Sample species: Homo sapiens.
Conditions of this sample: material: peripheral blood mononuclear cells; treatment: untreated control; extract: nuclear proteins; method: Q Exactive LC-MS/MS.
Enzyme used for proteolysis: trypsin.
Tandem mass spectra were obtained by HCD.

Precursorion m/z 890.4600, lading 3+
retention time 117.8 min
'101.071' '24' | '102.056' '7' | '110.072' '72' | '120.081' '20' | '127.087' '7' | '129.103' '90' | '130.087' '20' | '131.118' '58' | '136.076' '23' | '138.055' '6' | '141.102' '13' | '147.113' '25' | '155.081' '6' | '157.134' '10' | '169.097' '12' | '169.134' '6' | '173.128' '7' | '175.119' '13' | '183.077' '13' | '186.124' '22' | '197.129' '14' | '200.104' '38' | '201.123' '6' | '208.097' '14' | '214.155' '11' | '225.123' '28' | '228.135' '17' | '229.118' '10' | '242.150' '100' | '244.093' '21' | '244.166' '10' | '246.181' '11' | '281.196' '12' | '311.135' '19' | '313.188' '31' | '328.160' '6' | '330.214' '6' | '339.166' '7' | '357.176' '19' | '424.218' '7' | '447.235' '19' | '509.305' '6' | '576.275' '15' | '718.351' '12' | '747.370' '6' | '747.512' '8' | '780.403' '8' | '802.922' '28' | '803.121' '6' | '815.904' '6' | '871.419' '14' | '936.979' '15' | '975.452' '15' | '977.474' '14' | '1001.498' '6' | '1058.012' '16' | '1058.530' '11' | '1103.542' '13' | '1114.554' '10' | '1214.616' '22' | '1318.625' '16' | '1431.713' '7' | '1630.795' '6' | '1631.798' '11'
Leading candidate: LQAQLNELQ(deam)AQLSQKEQAAEHYK
ID confidence: 65%
Not ruled out: LQAQLNELQAQ(deam)LSQKEQAAEHYK, 20%; LQAQLNELQAQLSQKEQAAEHYK as its M+1 isotope, 10%
Protein match: Nuclear mitotic apparatus protein 1 (NUMA1, Q14980)
Precursor neutral mass: 2668.358 Da
Peaks accounted for, assuming the first: 101.071 imm. Q, 102.056 imm. E, 110.072 imm. H, 129.103 y1-H2O, 130.087 y1-NH3, 136.076 imm. Y, 147.113 y1, 173.128 int. LS-CO, 200.104 int. QA, 201.123 int. LS, 214.155 a2, 225.123 b2-NH3, 228.135 int. LN, 242.150 b2, 244.093 int. NE, 313.188 b3, 328.160 int. QAQ, 339.166 int. LNE-H2O, 357.176 int. LNE, 424.218 b4-NH3, 447.235 y3, 576.275 y4, 718.351 y6, 780.403 y13++, 815.904 y14++, 871.419 y15-H2O++, 936.979 y16++, 975.452 y8, 1001.498 y17++, 1058.530 y18++, 1103.542 y9, 1214.616 y21++, 1318.625 y11, 1431.713 y12, 1630.795 y14, 1631.798 y14 isotope